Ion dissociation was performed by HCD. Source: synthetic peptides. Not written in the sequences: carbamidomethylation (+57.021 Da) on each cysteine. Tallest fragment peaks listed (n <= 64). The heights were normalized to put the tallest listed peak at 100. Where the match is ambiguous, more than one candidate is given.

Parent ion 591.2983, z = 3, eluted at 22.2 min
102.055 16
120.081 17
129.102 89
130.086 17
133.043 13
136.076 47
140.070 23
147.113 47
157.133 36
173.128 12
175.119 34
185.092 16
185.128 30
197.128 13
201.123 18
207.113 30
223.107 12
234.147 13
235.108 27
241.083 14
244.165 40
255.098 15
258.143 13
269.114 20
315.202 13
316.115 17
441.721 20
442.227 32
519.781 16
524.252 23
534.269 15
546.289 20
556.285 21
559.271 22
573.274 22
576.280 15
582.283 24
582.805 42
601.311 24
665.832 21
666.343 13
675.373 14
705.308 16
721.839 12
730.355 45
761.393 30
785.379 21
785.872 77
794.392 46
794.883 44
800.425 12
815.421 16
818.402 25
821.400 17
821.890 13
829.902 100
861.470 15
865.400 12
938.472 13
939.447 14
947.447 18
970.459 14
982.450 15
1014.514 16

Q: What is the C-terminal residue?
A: Lysine, symbol K.

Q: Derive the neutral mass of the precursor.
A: The calculation (m/z − 1.00728) × 3 returns 1770.873 Da.

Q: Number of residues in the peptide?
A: Length: 14 residues.

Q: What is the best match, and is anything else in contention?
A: IAQEEYMFQRNSKK
Conf.: 0.99

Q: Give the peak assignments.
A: 147.11 -> y1 | 519.78 -> y8^2 | 601.31 -> y9^2 | 665.83 -> y10^2 | 730.36 -> y11^2 | 794.39 -> y12^2 | 829.90 -> y13^2 | 185.13 -> b2 | 442.23 -> b4 | 129.10 -> y1-18 | 130.09 -> y1-17 | 721.84 -> y11-17^2 | 785.38 -> y12-18^2 | 785.87 -> y12-17^2 | 157.13 -> a2 | 102.06 -> E immonium | 120.08 -> F immonium | 136.08 -> Y immonium